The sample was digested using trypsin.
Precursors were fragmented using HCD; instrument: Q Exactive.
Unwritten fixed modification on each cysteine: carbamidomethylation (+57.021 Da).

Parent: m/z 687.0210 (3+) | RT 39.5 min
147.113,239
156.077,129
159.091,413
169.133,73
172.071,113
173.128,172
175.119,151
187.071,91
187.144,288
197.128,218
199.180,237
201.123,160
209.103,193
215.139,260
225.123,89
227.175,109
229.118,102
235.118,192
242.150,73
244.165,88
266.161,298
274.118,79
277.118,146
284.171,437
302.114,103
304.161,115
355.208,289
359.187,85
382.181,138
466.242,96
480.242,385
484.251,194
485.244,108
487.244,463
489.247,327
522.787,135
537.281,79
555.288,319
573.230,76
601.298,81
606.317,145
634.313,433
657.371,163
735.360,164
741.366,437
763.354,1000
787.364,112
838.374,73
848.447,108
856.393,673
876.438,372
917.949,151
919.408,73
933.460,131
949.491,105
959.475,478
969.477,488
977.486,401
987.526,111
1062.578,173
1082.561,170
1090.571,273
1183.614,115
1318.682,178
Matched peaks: 147.113 is y1 +K, 284.171 is y2 +H, 355.208 is y3 +A, 484.251 is y4 +E, 555.288 is y5 +A, 741.366 is y6 +W, 856.393 is y7 +D, 969.477 is y8 +L, 485.244 is y8^2, 1082.561 is y9 +L, 1183.614 is y10 +T, 359.187 is b3 +RMA, 487.244 is b4 +Q, 634.313 is b5 +F, 763.354 is b6 +E, 382.181 is b6^2, 876.438 is b7 +L, 977.486 is b8 +T, 489.247 is b8^2, 1090.571 is b9 +L, 1318.682 is b11 +LD, 266.161 is y2-H2O, 466.242 is y4-H2O, 537.281 is y5-H2O, 235.118 is b4-H2O^2, 959.475 is b8-H2O, 480.242 is b8-H2O^2, 606.317 is a5, 735.360 is a6, 848.447 is a7, 949.491 is a8, 1062.578 is a9, 187.144 is internal-LT-CO, 197.128 is internal-LT-H2O, 199.180 is internal-LL-CO, 201.123 is internal-LD-CO, 209.103 is internal-AH, 215.139 is internal-LT, 227.175 is internal-LL, 229.118 is internal-LD, 274.118 is internal-DW-CO, 277.118 is internal-FE, 302.114 is internal-DW, 159.091 is imm. W
Leading candidate: RMAQFELTLLDWAEAHK
Match confidence: 99%
Formula: C93H143N25O26S
Monoisotopic mass: 2058.0357 Da
Bonds covered: 14 of 16
Precursor neutral mass: 2058.041 Da